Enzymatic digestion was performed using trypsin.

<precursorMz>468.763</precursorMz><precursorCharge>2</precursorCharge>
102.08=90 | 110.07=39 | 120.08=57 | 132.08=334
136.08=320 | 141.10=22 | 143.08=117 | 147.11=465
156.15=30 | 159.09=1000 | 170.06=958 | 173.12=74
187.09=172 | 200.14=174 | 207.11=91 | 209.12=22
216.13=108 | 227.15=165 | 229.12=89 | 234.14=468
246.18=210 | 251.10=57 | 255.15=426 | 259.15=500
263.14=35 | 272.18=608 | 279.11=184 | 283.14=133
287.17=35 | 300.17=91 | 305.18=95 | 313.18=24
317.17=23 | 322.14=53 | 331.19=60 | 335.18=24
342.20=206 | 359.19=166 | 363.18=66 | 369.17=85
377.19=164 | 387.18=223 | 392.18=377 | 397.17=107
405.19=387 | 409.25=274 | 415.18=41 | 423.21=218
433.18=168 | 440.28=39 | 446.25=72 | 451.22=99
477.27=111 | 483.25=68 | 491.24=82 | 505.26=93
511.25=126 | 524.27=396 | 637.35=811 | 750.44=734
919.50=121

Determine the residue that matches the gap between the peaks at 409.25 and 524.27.
The spacing comes out at 115.02. That corresponds to aspartate (D), residue mass 115.03.

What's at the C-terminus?
Lysine, i.e. K.

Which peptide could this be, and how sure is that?
WLIDYVK
Probability correct: 99%
Alternative assignments: -

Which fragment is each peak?
147.11 [y1 +K], 246.18 [y2 +V], 409.25 [y3 +Y], 524.27 [y4 +D], 637.35 [y5 +I], 750.44 [y6 +L], 300.17 [b2 +WL], 272.18 [a2], 342.20 [int(LID)], 392.18 [int(IDY)], 136.08 [imm. Y], 159.09 [imm. W]

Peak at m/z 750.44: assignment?
Ion: y6. m/z: 750.44. Corresponds to the last 6 residues (LIDYVK), charge 1+.

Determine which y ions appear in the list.
y1, y2, y3, y4, y5 and y6.